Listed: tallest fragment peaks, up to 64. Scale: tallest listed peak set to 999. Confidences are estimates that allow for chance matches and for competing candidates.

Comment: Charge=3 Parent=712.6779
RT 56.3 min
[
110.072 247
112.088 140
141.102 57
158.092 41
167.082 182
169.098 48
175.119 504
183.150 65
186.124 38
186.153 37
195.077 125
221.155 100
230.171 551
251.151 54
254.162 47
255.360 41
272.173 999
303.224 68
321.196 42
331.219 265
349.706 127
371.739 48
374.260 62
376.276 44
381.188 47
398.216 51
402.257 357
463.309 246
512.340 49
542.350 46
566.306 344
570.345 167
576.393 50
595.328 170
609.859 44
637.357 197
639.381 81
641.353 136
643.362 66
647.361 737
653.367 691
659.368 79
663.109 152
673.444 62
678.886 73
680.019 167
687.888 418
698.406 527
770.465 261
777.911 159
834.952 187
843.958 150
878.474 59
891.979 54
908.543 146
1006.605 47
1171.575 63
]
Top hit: [TMT6plex]-TAPAAGPLPGRSS[Phospho]PAGS[Phospho]PR
Confidence: high
Could also be: [TMT6plex]-TAPAAGPLPGRS[Phospho]SPAGS[Phospho]PR (very low)
Same sequence; the site is what is uncertain.
Modifications: a TMT 6/10/11-plex tag on the N-terminus, phosphorylation on S13 and phosphorylation on S17 | Calculated monoisotopic mass: 2135.0129 Da | Mass error: -0.5 ppm | Share of listed intensity explained: 50% | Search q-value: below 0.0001 | Source protein: Serine/threonine-protein kinase PAK 6 (Pak6, Q3ULB5) | Organism: Mus musculus | Measured neutral mass: 2135.012 Da | Residues the ladder does not order: P3-A4, A5-G6, P7-L8, P9-R11, S12-S17
Explained peaks (first sequence): y1+ = 175.12, y2+ = 272.17, b1+ = 331.22, b2+ = 402.26, b4+ = 570.35, b6+ = 698.41, b8+ = 908.54, b11++ = 609.86, y1-NH3+ = 158.09, y2-H2O+ = 254.16, y4-H3PO4+ = 398.22, y6-H3PO4+ = 566.31, b13-H3PO4++ = 687.89, a1+ = 303.22, a2+ = 374.26, a4+ = 542.35, precursor-H3PO4+++ = 680.02, internal AP-CO = 141.10, internal AP = 169.10, imm R-NH3 = 112.09, tag ion = 230.17

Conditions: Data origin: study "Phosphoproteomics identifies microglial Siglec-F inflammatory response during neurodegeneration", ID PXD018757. Material from Mus musculus was analysed. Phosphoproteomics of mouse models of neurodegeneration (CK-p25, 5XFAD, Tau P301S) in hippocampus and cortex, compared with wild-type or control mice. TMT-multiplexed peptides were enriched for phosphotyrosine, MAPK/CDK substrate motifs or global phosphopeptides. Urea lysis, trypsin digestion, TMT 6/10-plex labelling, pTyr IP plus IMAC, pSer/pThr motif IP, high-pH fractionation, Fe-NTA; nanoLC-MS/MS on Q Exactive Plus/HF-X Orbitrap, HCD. Experimental condition: method: TMT labelled, phosphopeptide enrichment, LC-MS/MS. The protease used was trypsin. The fragments were produced by HCD.